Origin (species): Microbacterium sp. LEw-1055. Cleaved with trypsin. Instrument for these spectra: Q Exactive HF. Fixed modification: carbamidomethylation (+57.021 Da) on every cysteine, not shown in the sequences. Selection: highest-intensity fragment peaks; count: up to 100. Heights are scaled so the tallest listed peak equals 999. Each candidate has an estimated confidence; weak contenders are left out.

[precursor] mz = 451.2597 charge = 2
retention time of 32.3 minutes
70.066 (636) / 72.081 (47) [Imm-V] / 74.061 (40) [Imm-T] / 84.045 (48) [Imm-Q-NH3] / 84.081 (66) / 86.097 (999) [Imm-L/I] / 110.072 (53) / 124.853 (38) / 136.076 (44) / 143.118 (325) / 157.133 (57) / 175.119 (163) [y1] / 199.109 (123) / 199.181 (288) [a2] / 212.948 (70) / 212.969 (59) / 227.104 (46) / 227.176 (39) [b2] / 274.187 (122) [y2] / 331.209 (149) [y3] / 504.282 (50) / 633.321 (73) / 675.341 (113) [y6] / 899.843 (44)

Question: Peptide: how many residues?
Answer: Peptide length = 8 residues.

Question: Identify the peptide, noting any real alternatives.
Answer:
  LLTQDGVR - 0.98

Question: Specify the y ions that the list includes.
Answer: y1, y2, y3 and y6.

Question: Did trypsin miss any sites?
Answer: No site was missed.

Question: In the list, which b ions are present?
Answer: b2.

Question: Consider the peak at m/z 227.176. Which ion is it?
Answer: At m/z 227.176 the ion is b2, which denotes the first 2 residues (LL), charge 1+.